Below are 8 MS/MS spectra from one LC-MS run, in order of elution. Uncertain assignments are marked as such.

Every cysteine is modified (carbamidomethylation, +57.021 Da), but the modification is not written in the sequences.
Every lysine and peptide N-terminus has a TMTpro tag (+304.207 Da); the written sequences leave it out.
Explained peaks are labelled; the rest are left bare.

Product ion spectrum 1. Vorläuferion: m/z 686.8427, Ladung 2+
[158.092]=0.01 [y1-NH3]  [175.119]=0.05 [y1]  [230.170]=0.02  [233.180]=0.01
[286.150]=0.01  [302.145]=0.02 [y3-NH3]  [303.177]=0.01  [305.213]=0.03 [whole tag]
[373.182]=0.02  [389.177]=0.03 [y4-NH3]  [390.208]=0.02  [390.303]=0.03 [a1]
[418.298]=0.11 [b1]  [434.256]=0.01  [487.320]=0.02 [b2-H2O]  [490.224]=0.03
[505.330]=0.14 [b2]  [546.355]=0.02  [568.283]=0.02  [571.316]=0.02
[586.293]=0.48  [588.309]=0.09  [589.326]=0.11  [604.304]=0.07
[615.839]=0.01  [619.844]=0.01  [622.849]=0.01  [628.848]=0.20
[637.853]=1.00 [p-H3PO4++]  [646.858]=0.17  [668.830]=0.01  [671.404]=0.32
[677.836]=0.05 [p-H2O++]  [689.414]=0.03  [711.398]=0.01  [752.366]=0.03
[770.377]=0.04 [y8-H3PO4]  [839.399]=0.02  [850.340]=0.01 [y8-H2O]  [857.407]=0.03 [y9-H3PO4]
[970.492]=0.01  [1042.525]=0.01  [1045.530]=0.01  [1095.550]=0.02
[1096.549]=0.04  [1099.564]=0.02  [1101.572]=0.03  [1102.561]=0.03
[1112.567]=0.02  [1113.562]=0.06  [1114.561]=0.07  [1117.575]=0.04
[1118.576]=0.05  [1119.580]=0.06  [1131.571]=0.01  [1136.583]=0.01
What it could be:
1. ISS(ph)TPPSGSR - low
2. ISST(ph)PPSGSR - low
3. ISSTPPS(ph)GSR - very low
These differ only in where the modification sits.

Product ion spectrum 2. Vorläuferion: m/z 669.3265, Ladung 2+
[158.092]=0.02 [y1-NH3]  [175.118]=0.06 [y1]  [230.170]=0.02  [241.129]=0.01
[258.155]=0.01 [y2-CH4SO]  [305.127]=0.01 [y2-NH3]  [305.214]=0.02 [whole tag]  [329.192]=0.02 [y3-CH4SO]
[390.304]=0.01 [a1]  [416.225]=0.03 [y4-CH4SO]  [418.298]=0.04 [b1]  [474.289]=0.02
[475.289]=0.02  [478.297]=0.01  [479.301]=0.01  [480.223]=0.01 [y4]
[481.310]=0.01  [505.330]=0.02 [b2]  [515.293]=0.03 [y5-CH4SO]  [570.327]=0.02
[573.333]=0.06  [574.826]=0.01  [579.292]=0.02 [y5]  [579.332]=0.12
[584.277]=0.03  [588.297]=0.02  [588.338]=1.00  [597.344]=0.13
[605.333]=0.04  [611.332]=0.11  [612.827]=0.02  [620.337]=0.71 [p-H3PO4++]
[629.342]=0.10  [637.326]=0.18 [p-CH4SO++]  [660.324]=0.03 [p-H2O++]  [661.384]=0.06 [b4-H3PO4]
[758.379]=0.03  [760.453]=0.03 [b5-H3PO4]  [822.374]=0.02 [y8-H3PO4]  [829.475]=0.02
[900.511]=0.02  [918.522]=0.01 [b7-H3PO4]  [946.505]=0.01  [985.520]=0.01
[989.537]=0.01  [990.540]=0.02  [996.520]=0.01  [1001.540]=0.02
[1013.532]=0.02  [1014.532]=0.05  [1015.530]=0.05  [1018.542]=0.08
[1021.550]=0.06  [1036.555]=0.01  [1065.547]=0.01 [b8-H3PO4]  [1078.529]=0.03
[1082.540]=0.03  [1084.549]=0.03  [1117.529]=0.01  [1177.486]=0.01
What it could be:
1. LSSS(ph)VSAM(ox)R - low
2. LSS(ph)SVSAM(ox)R - low
These differ only in where the modification sits.

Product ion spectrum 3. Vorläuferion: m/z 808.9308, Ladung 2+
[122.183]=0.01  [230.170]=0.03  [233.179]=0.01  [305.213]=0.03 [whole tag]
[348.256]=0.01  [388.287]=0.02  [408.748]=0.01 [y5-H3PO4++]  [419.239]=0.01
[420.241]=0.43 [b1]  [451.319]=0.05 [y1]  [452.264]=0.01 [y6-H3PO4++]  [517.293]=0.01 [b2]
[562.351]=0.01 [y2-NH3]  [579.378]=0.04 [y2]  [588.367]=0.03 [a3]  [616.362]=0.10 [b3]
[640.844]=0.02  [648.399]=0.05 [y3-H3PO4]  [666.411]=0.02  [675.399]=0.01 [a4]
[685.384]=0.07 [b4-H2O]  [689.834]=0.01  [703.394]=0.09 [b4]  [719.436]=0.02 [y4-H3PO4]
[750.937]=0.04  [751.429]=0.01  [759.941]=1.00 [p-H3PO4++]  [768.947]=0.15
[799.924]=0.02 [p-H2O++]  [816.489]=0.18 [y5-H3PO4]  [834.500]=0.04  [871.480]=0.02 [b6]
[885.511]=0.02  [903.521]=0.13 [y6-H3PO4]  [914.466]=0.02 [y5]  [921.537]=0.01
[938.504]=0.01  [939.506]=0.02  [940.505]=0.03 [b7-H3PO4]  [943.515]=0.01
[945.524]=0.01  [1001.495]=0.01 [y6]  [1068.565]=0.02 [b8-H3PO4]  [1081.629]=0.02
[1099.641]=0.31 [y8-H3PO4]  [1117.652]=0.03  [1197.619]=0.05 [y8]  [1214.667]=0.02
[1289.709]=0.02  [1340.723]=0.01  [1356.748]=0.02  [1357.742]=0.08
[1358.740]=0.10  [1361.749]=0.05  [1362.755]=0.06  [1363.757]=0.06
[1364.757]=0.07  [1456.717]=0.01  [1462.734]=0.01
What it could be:
1. DPVSPAS(ph)QK - high

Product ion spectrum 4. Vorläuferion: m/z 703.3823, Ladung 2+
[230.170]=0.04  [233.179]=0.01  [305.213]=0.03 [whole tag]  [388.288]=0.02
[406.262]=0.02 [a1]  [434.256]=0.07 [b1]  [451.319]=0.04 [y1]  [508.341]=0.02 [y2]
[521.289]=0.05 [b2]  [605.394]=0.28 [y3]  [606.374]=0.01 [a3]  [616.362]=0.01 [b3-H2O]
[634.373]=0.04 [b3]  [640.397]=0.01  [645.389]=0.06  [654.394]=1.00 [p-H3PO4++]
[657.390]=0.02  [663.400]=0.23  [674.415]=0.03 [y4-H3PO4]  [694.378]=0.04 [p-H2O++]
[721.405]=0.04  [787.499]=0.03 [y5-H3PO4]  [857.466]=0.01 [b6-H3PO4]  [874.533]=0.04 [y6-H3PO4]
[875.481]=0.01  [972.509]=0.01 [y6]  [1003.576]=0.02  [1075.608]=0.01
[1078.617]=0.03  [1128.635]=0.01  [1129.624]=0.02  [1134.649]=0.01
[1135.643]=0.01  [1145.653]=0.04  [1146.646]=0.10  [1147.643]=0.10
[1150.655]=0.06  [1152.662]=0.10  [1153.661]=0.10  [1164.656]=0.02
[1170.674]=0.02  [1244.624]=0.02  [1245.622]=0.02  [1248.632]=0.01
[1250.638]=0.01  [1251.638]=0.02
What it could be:
1. ESLS(ph)PGK - high

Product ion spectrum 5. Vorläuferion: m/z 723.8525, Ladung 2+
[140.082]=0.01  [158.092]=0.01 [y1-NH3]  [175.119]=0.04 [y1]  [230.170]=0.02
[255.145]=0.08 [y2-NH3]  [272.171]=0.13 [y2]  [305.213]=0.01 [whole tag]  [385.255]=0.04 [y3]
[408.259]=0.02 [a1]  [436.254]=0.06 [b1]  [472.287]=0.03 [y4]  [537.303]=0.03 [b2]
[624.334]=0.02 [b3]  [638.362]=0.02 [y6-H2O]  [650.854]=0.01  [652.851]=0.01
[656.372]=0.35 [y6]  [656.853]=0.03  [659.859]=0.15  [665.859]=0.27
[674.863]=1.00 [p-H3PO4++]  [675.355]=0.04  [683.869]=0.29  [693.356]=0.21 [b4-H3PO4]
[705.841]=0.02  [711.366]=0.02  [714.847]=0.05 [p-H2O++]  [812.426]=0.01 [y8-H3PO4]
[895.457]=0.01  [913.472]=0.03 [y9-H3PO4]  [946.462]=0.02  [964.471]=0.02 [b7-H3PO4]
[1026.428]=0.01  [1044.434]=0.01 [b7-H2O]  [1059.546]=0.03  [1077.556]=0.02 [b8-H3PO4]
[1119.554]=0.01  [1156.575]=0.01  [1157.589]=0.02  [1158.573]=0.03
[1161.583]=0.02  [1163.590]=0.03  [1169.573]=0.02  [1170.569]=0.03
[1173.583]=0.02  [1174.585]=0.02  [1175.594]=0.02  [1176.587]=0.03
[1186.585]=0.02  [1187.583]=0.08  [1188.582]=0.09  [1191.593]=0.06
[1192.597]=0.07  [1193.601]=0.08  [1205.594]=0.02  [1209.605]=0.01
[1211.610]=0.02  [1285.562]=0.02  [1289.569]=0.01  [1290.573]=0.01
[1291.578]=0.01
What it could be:
1. MTSS(ph)PSSIPR - fairly high

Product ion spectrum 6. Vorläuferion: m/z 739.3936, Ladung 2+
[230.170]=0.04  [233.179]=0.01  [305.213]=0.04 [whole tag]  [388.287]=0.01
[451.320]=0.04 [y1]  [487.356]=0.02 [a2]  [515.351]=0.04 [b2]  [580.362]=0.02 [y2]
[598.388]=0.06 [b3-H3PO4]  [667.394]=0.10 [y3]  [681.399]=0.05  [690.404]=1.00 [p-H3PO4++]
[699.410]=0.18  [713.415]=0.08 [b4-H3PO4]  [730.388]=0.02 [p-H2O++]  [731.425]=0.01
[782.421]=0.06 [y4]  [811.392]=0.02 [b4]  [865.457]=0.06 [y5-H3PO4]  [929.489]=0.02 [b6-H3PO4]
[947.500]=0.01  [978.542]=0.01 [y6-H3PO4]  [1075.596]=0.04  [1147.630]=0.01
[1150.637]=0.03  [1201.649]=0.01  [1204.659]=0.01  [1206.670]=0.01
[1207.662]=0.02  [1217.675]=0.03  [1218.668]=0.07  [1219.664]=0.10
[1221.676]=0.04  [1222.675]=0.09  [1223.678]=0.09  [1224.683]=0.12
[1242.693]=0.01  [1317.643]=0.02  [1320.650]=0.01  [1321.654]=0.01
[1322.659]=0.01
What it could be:
1. PLT(ph)DSEK - fairly high

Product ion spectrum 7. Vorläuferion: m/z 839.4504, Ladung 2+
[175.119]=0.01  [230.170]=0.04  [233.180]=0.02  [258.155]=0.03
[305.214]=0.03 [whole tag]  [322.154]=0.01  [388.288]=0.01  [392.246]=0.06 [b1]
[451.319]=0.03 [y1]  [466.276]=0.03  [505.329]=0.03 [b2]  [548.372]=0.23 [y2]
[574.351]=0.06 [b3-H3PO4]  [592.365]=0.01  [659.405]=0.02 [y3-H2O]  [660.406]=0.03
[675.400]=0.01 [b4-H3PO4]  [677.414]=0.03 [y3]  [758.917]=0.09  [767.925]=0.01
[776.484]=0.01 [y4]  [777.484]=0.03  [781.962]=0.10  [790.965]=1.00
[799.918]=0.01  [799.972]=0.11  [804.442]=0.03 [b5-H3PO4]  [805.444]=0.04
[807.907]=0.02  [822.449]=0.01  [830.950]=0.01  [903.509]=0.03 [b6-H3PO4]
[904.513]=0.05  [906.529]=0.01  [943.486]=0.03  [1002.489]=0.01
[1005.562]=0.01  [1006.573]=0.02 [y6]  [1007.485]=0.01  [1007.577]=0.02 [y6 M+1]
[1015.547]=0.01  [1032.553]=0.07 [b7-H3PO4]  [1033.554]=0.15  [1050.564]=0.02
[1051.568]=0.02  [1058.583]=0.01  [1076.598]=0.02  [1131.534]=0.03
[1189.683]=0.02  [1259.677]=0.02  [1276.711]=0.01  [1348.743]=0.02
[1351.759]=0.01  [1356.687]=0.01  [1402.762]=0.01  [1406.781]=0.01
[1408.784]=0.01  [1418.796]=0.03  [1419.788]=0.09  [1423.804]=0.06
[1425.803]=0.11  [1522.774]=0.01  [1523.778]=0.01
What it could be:
1. SLS(ph)TEVEPK - fairly high
2. SLST(ph)EVEPK - very low
These differ only in where the modification sits.

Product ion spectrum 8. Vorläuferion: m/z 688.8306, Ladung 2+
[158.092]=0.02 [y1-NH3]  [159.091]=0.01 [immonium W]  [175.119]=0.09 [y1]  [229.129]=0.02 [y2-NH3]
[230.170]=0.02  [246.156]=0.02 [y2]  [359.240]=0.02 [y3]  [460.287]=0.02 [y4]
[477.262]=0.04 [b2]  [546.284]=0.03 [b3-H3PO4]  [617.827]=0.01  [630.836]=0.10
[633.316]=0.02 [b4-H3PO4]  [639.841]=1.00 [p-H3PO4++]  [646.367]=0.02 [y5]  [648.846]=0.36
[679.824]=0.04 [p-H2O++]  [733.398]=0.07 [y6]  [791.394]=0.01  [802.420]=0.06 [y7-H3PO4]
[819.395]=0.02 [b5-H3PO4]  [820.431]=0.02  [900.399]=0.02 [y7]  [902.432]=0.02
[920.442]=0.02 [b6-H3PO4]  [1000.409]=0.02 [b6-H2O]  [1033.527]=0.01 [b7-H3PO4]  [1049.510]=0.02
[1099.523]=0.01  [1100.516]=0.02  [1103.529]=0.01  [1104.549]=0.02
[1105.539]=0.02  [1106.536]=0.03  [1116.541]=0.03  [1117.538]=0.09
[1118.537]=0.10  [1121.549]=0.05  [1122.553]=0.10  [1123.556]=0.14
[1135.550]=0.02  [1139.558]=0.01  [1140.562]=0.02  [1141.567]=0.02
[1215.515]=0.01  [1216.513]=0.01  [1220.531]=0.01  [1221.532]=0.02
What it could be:
1. GDS(ph)SWTLAR - high

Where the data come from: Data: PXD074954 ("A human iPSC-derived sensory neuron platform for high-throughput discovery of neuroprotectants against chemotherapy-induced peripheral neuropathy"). The sample was sourced from Homo sapiens. Recorded for this sample: run type: fraction series; extract: Fe-NTA phosphopeptide enrichment; fraction: 16. Digestion protease: trypsin. The measurements used Orbitrap Ascend as the mass spectrometer and HCD for fragmentation.